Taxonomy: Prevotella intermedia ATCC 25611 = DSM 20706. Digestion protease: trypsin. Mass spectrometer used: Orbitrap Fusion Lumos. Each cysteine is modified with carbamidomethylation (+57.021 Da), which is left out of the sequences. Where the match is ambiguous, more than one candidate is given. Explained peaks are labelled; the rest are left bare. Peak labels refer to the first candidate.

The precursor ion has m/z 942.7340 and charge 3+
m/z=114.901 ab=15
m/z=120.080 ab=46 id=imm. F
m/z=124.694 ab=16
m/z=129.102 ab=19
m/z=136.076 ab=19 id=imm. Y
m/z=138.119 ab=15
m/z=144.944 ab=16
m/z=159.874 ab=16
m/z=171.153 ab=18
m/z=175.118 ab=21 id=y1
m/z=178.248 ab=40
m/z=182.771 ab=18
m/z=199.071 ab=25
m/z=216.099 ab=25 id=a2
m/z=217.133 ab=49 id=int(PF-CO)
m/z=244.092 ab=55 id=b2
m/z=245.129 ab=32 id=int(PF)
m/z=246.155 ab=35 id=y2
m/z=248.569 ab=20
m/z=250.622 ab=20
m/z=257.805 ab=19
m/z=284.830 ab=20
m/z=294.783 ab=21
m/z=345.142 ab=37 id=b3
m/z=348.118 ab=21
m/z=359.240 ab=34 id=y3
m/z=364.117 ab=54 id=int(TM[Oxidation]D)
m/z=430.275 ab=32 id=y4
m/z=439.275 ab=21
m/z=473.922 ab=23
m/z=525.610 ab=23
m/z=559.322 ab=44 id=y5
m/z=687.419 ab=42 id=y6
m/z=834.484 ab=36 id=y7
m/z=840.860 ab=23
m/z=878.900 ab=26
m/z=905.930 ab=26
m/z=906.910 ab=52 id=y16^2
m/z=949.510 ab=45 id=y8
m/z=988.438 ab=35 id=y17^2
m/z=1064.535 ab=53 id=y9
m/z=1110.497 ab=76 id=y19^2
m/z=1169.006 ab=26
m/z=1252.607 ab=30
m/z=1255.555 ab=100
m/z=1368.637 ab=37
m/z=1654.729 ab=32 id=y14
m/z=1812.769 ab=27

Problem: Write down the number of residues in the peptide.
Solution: 24 residues.

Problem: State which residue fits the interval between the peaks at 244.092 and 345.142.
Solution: The spacing of 101.050 matches threonine (T), whose residue mass is 101.048.

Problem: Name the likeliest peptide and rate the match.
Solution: NETM[Oxidation]DPFYGTSN[Deamidated]DICDDFKEALAR
Confidence: highly likely, 90%

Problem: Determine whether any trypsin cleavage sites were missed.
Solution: 1 altogether: after K19.